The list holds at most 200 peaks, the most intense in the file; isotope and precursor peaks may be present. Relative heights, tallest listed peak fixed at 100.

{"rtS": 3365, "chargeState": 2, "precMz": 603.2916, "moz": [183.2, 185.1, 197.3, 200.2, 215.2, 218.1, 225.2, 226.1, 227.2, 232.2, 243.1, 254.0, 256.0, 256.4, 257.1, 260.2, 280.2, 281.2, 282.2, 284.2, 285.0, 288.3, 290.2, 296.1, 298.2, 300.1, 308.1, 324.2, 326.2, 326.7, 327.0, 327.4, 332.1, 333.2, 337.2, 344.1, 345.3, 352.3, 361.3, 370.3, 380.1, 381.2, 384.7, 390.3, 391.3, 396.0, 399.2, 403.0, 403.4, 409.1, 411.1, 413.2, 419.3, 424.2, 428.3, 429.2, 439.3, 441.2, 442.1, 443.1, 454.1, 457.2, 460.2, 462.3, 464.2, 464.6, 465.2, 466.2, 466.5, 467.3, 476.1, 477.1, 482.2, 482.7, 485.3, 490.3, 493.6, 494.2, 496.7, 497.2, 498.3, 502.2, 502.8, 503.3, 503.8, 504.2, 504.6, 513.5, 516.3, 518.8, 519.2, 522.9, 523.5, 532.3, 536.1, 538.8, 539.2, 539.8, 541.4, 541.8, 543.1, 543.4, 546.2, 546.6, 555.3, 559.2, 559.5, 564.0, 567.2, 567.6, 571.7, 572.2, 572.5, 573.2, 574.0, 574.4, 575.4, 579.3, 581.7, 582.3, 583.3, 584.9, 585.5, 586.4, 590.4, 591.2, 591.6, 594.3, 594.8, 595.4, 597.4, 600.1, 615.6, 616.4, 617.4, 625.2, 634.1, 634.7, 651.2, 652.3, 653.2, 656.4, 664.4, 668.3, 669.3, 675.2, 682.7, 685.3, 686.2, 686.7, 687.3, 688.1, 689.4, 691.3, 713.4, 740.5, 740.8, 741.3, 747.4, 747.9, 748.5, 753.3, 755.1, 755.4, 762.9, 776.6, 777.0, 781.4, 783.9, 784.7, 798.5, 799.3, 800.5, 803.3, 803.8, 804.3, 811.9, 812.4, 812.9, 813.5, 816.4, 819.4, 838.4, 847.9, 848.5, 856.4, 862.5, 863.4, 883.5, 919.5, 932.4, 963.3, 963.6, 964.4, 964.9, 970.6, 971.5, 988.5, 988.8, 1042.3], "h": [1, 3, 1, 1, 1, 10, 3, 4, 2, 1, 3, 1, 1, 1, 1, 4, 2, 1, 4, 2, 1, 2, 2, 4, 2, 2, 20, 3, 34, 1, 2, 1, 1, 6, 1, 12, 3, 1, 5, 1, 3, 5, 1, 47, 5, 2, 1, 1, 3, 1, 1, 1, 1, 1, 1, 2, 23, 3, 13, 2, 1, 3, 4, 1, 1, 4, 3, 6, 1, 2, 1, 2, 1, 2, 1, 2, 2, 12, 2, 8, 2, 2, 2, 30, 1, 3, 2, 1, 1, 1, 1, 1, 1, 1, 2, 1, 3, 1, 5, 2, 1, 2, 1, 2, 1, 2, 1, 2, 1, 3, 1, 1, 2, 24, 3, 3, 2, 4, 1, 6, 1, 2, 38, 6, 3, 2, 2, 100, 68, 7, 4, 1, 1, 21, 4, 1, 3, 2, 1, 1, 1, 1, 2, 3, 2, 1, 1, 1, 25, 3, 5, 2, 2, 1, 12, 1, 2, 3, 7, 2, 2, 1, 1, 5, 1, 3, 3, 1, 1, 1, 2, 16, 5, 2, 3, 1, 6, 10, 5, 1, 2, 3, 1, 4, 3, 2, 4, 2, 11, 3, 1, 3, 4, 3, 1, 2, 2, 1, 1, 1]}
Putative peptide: QNTDMLLGDAK, probability 99%
Mass error: -5.9 ppm
Explained intensity: 40%
Cleavages seen: 8 of 10
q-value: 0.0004
Protein: NAD(P) transhydrogenase, mitochondrial (AB1Y20_018514, A0AB34JNV4)
Location: 1022-1032
Neutral mass: 1204.569 Da
Residues whose order the peaks leave open: Q1-N2, A10-K11
Labelled peaks: 218.1 y2; 225.2 b2-H2O; 226.1 b2-NH3; 243.1 b2; 326.2 b3-H2O; 333.2 y3; 344.1 b3; 390.3 y4; 391.3 y4 isotope; 441.2 b4-H2O; 442.1 b4-NH3; 443.1 b4-NH3 isotope; 503.3 y5; 573.2 b5-NH3; 574.0 b5-NH3 isotope; 594.3 prec-H2O^2; 616.4 y6; 617.4 y6 isotope; 686.2 b6-NH3; 747.4 y7; 798.5 b7-H2O; 856.4 b8-NH3; 862.5 y8; 863.4 y8 isotope; 971.5 b9-NH3

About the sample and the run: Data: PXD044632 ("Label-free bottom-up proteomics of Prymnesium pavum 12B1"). The specimen is from Prymnesium parvum. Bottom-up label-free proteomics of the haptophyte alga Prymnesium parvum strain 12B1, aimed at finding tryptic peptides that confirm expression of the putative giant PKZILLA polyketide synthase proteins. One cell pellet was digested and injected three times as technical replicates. Sample details: strain: 12B1; material: lyophilized cell pellet; extract: tryptic peptides (urea/SDS lysate). Proteolytic enzyme: trypsin. Recorded with CID fragmentation (instrument: Orbitrap Fusion). Fragment masses are of low resolution, good to about 0.5 m/z.